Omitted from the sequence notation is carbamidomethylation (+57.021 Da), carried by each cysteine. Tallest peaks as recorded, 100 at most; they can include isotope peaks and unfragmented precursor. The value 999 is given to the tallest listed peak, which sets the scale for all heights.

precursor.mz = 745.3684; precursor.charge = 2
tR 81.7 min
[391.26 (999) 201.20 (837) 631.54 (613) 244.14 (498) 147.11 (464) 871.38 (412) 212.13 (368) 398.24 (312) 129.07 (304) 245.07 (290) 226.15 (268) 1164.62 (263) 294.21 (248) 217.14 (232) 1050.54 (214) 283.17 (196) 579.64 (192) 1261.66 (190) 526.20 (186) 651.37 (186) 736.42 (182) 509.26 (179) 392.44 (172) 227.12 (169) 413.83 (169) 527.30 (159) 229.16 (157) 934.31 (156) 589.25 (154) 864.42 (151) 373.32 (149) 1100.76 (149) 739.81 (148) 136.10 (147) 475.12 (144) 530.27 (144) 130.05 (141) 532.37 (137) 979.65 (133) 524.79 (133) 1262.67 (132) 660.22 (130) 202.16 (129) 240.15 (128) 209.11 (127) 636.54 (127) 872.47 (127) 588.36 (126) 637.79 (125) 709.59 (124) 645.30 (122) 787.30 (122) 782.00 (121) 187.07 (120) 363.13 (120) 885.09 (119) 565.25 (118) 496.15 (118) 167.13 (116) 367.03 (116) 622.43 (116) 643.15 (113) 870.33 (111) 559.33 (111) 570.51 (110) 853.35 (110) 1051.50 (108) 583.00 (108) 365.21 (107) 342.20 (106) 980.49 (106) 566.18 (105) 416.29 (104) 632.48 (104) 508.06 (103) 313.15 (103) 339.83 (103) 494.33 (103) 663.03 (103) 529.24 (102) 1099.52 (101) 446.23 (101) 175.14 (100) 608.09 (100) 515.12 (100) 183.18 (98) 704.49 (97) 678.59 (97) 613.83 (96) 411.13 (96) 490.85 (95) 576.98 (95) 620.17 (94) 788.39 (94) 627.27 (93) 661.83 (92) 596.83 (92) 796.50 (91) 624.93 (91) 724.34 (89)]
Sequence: DLPNADKETDPFK, probability 0.99
Error: +8.5 ppm
Matched intensity: 31%
Bond coverage: 7 of 12
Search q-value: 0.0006
Organism: Saccharomyces cerevisiae
Precursor neutral mass: 1488.722 Da
Order not fixed by the main ion series: D1-L2, A5-D6, K7-D10
Marked peaks:
  147.11 y1
  294.21 y2
  391.26 y3
  864.42 y7
  1050.54 y9
  1164.62 y10
  583.00 y10++
  1261.66 y11
  631.54 y11++
  229.16 b2
  1099.52 b10
  129.07 y1-H2O
  494.33 b5-NH3
  201.20 a2
  392.44 y3 M+1
  1051.50 y9 M+1
  1262.67 y11 M+1

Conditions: The sample was obtained from Saccharomyces cerevisiae. Proteins were cut into peptides with trypsin. The instrument was Orbitrap Fusion Lumos. The fragment scans are low resolution (about ±0.5 m/z).